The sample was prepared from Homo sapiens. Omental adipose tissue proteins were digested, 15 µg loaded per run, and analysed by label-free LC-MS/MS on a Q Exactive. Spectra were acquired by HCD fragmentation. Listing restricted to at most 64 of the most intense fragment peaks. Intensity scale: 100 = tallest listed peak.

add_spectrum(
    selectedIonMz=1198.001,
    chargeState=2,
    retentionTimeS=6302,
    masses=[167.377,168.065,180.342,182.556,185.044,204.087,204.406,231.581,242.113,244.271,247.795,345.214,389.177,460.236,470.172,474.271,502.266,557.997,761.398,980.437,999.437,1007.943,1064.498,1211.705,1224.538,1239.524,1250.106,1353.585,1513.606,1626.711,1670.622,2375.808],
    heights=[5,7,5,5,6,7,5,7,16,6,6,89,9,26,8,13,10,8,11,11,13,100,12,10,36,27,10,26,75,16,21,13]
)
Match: [-17.0265]-QIC[+57.0215]NGRGIC[+57.0215]EC[+57.0215]GVC[+57.0215]KC[+57.0215]TDPK, 85%
Modified residues: cyclisation to pyroglutamate on the N-terminus, carbamidomethylation on C3, carbamidomethylation on C9, carbamidomethylation on C11, carbamidomethylation on C14 and carbamidomethylation on C16
Formula: C93H155N31O33S5
Theoretical neutral mass: 2394.0007 Da
Explained intensity: 31%
Bond coverage: 6 of 19
Source protein: Integrin beta-1 (ITGB1, P05556)
Organism: Homo sapiens
Order not fixed by the main ion series: Q1-G7, G12-C16, T17-K20
Ion assignments: {"y12": 1513.606, "y10": 1224.538, "y11": 1353.585, "y4": 460.236, "y13": 1626.711, "y9": 1064.498}